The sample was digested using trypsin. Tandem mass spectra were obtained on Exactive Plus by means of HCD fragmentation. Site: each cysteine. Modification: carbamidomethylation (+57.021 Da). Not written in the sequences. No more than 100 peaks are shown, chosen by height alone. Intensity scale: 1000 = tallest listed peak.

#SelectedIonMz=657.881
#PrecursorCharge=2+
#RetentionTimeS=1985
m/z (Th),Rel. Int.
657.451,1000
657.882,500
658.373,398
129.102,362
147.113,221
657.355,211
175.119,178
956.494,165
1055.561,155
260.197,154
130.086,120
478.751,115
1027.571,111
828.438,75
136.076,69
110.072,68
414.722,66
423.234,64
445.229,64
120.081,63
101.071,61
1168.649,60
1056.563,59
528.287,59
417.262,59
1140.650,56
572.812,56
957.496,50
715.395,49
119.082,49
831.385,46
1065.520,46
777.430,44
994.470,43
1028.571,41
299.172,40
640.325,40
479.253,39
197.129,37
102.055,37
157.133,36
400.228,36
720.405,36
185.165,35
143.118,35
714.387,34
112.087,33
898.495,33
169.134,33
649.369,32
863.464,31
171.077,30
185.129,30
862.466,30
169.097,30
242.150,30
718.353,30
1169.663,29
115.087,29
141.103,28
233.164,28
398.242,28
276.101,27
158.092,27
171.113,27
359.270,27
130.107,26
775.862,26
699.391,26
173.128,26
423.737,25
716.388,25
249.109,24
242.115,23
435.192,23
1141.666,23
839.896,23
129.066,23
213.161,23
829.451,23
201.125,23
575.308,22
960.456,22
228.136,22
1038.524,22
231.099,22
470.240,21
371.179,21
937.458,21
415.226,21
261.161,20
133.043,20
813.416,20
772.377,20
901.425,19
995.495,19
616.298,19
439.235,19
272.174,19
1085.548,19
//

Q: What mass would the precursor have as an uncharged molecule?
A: 1313.747 Da, obtained as 2 × (m/z − 1.00728).

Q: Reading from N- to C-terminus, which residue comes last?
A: Lysine (K).

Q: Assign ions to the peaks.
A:
657.88 precursor(2+)
129.10 y1-H2O
147.11 y1
956.49 b8
1055.56 b9
260.20 y2
130.09 y1-NH3
478.75 b8(2+)
1027.57 a9
828.44 b7
414.72 b7(2+)
120.08 imm. F
101.07 imm. Q
1168.65 b10
1056.56 b9 M+1
528.29 b9(2+)
417.26 b3
1140.65 a10
957.50 b8 M+1
1028.57 a9 M+1
479.25 b8(2+) M+1
102.06 imm. E
400.23 b3-NH3
112.09 imm. R-NH3
898.50 y8
649.37 precursor-NH3(2+)
233.16 a2
359.27 y3
130.11 y1-H2O M+1
699.39 b6
1038.52 b9-NH3
470.24 b8-NH3(2+)
415.23 b7(2+) M+1
261.16 b2

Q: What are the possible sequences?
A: LFRPANEQVIK [0.99]

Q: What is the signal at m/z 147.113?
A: mz=147.113; ion=y1; description=the last residue (K), charge 1+

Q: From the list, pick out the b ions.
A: b2, b3, b6, b7, b8, b9 and b10.